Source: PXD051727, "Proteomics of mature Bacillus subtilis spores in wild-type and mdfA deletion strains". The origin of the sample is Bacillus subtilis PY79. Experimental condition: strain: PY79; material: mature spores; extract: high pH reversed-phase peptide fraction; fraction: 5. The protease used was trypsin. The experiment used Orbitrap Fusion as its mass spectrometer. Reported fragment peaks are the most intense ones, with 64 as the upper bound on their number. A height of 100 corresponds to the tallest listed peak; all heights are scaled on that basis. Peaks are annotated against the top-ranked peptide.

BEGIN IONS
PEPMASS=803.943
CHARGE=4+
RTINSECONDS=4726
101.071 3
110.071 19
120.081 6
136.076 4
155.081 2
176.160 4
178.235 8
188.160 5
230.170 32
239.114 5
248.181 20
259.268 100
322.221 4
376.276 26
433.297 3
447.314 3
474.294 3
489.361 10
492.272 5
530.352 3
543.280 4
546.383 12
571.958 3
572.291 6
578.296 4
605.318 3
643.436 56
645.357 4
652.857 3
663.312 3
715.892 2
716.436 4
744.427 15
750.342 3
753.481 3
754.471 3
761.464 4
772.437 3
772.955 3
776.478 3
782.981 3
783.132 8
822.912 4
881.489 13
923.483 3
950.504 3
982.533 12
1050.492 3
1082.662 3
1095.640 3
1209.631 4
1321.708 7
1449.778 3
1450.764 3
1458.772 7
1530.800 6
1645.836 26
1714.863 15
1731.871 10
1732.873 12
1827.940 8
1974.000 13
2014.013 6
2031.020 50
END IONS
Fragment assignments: 101.07 (immonium Q) | 110.07 (immonium H) | 120.08 (immonium F) | 155.08 (int(PG)) | 230.17 (tag ion) | 239.11 (int(HT)) | 322.22 (y4^2+) | 376.28 (y1) | 474.29 (b2) | 489.36 (y2) | 546.38 (y3) | 643.44 (y4) | 645.36 (b5) | 663.31 (int(PELHAD)) | 716.44 (a6) | 744.43 (b6) | 754.47 (y5-NH3) | 881.49 (b7) | 982.53 (b8) | 1321.71 (b11) | 1458.77 (b12) | 1731.87 (b15) | 1732.87 (b15 isotope) | 1974.00 (b17) | 2031.02 (b18)
Top hit: [+229.1629]-PFGGGVHTPELHADSLEGLVAQQPGIK[+229.1629]
Estimated probability: 99%
Modified residues: a TMT 6/10/11-plex tag on the N-terminus and a TMT 6/10/11-plex tag on K27
Chemical formula: C139[13C]8H232N36[15N]2O42
Intensity explained: 53%
Source protein: Pyruvate dehydrogenase E1 component subunit beta (pdhB, P21882)
Protein's organism: Bacillus subtilis
Order taken from the database: P1-F2, P9-L11, A13-S15, L16-E17, L19-Q23